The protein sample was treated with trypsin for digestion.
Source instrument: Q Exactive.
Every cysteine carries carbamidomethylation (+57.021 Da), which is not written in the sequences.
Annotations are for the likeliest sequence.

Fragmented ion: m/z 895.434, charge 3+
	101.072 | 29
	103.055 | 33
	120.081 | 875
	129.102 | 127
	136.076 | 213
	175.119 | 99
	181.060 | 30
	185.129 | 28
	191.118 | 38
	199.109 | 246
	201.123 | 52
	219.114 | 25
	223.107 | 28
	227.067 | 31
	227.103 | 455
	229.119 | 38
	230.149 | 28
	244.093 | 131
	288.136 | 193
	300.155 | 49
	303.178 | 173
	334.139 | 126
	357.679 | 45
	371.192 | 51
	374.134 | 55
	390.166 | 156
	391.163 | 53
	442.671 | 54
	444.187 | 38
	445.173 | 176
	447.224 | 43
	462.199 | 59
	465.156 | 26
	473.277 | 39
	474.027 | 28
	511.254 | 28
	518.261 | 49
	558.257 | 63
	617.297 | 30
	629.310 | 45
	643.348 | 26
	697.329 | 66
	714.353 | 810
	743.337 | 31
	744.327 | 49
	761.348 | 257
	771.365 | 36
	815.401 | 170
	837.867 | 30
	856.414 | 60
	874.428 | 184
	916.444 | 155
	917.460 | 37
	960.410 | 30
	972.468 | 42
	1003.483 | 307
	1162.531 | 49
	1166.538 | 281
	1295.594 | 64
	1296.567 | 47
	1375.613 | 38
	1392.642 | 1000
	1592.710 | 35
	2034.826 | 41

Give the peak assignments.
{"a1": 101.072, "immonium F": 120.081, "immonium Y": 136.076, "y1": 175.119, "internal AL": 185.129, "internal FA-CO": 191.118, "internal TP": 199.109, "internal SL": 201.123, "internal FA": 219.114, "b2-NH3": 227.067, "internal PE": 227.103, "internal DI": 229.119, "b2": 244.093, "internal LAD": 300.155, "y2": 303.178, "internal DFA": 334.139, "y6++": 357.679, "internal ALAD": 371.192, "b3-NH3": 374.134, "internal PEY": 390.166, "b3": 391.163, "b4-H2O": 444.187, "b4-NH3": 445.173, "internal DFAL": 447.224, "b4": 462.199, "b5-NH3": 558.257, "y5": 617.297, "y6-NH3": 697.329, "y6": 714.353, "b7-H2O": 743.337, "b7-NH3": 744.327, "b7": 761.348, "y7": 815.401, "b8-H2O": 856.414, "b8": 874.428, "y8": 916.444, "y9": 1003.483, "b11-NH3": 1162.531, "y10": 1166.538, "y11": 1295.594, "y12-NH3": 1375.613, "y12": 1392.642}

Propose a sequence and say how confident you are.
QDFALADIFASLPEYSTTPANEQR, probability 0.99

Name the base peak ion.
m/z 1392.642, ion y12, the last 12 residues (PEYSTTPANEQR), charge 1+.

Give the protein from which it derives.
Phosphoglucomutase (FUT82_03595, A0AAE6IRY7, Treponema phagedenis), residues 479 to 502; the same sequence is also encoded elsewhere (other genes: 1).

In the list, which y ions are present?
y1, y2, y5, y6, y7, y8, y9, y10, y11 and y12.